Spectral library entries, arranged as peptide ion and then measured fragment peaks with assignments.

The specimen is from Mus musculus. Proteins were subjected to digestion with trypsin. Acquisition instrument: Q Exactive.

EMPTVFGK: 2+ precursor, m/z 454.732
101.071 2.9
102.055 9.2 a1
104.053 6.7 imm(M)
110.072 3.9
116.072 2.0
120.081 24.4 imm(F)
129.103 19.8 y1-H2O
130.086 10.2 y1-NH3
131.081 2.9
136.076 11.9
143.118 9.6
147.113 16.6 y1
155.082 2.1
156.077 2.4
159.077 2.5
167.081 73.5
171.113 24.5 int(PT-CO)
173.092 8.5
173.129 3.1 int(TV-CO)
175.119 4.2
181.097 14.1 int(PT-H2O)
185.092 63.3
187.108 2.8 y2-NH3
199.108 17.7 int(PT)
201.086 4.3
201.123 2.5 int(TV)
204.134 28.4 y2
215.085 15.5
223.107 6.8
227.175 2.3
233.095 63.0 a2
233.164 2.5
242.983 2.3
243.079 4.0 b2-H2O
261.090 8.8 b2
280.165 11.0 int(PTV-H2O)
298.176 16.7 int(PTV)
324.689 100.0 y6(2+)
333.191 2.5 y3-H2O
351.203 54.0 y3
397.212 2.1
417.252 3.5
423.169 8.0
445.240 2.6
450.271 26.0 y4
484.257 3.6
489.266 2.8
508.286 7.0
520.277 3.0
551.318 27.9 y5
561.303 8.7
587.285 2.8
593.341 3.5
602.344 2.6
623.316 3.1
624.321 3.8
630.359 3.4 y6-H2O
648.372 87.8 y6
706.430 2.5
707.434 7.5
736.392 3.2
737.405 12.6
806.443 3.8
808.433 8.4
Match confidence: near certain